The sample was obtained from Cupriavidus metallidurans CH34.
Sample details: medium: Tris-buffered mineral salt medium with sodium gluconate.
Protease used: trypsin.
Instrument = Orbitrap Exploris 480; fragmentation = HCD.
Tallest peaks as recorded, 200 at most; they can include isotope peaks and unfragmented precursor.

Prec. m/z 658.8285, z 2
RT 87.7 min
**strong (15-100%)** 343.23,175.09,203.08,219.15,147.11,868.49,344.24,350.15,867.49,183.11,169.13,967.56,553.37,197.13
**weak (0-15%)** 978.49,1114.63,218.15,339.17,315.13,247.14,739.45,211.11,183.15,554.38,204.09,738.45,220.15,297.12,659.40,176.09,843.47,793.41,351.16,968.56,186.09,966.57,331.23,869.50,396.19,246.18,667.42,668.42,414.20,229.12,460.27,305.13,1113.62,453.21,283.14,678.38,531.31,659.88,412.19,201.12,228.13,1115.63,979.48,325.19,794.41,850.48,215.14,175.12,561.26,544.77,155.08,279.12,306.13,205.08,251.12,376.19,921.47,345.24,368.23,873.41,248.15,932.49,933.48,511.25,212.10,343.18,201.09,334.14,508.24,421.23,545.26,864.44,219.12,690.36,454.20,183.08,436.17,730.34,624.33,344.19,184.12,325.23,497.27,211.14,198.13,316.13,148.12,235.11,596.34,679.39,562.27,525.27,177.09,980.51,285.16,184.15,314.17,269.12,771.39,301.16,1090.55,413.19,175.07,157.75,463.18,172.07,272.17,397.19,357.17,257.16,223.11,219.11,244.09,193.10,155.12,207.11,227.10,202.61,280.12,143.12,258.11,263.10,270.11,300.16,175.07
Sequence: (-17.03)-QVQGGADFAELAK
Probability: 99%
Modifications: cyclisation to pyroglutamate on the N-terminus
Theoretical neutral mass: 1315.6408 Da
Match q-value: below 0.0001
Protein: Chaperone SurA (surA, Q1LRA3)
Location: 264-276
Organism: Cupriavidus metallidurans
Measured neutral mass: 1315.642 Da
Peaks accounted for:
147.11  y1
183.11  a2
978.49  y10
218.15  y2
339.17  b3
211.11  b2
793.41  y7
331.23  y3
396.19  b4
460.27  y4
453.21  b5
678.38  y6
531.31  y5
201.12  y2-NH3
794.41  y7 13C
544.77  y11-H2O++
921.47  y9
545.26  y11-NH3++
864.44  y8
184.12  a2 13C
148.12  y1 13C
679.39  y6 13C
193.10  b2-H2O